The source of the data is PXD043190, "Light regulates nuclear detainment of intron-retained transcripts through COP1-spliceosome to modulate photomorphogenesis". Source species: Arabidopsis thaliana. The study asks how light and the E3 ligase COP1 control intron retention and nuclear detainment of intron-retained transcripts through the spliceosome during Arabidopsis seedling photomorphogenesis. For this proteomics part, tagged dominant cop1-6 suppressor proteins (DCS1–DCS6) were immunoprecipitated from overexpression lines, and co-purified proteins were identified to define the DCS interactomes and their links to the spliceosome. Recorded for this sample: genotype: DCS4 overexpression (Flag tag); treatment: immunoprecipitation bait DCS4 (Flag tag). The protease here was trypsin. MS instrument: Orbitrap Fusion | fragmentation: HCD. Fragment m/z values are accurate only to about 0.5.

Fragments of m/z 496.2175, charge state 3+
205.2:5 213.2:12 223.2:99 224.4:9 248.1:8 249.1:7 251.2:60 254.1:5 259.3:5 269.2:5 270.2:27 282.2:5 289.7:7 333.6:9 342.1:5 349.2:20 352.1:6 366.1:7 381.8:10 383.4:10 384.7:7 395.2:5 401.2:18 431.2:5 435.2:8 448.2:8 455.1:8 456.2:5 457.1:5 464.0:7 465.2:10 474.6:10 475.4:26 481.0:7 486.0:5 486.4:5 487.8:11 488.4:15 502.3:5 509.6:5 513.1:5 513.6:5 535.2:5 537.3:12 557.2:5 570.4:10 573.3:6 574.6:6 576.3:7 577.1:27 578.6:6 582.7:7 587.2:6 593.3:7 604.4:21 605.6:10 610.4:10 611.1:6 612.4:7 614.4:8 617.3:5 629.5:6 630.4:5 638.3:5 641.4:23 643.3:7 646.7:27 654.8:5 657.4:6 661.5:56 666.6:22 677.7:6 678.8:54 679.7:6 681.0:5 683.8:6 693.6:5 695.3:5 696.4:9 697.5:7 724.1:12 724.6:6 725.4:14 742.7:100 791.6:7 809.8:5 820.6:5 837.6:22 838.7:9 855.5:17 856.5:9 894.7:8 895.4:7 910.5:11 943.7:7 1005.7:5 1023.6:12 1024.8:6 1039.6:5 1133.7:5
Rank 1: M[Oxidation]GMKEDSDEVTTK
Assignment confidence: 55%
Runners-up: MGM[Oxidation]KEDSDEVTTK - 35%
Localization is not certain.
Ion assignments for the first candidate: 205.2 (b2), 248.1 (y2), 349.2 (y3), 448.2 (y4 or y8 2+), 593.3 (b5), 661.5 (y12-H2O 2+), 910.5 (b8), 1023.6 (y9), 1024.8 (y9 isotope)